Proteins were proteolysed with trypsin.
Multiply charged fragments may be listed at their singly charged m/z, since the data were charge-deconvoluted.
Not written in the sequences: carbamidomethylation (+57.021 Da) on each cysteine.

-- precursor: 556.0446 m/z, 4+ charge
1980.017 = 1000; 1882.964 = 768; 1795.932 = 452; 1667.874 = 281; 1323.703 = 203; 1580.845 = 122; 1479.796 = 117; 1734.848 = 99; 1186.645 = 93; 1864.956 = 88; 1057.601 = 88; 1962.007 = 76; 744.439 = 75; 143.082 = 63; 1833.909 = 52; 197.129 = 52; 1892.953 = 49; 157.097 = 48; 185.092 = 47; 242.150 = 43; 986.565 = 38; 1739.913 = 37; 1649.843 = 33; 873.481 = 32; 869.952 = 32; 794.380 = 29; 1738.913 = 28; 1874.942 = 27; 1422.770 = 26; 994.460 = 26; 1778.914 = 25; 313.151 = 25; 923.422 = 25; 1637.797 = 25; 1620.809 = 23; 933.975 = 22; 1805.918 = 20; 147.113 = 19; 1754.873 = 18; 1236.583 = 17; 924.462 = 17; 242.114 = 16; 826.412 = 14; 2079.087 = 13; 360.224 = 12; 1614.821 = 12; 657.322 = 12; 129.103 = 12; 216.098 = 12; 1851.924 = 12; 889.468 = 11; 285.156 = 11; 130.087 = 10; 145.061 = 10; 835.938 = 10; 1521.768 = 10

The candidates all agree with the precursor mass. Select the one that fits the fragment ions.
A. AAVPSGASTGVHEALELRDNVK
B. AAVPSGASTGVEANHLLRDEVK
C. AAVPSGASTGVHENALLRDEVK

Choice A (AAVPSGASTGVHEALELRDNVK).

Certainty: 99%
Assigned peaks: 147.113: y1, 360.224: y3, 744.439: y6, 873.481: y7, 986.565: y8, 1057.601: y9, 1186.645: y10, 1323.703: y11, 1422.770: y12, 1479.796: y13, 1580.845: y14, 1667.874: y15, 1738.913: y16, 869.952: y16^2, 1795.932: y17, 1882.964: y18, 1980.017: y19, 2079.087: y20, 143.082: b2, 242.150: b3, 129.103: y1-18, 130.087: y1-17, 1778.914: y17-17, 889.468: y17-18^2, 1864.956: y18-18, 1962.007: y19-18, 145.061: SG internal, 157.097: GV internal, 185.092: PS internal, 197.129: VP internal, 216.098: SGA internal, 242.114: PSG internal, 313.151: PSGA internal, 1739.913: y16 M+1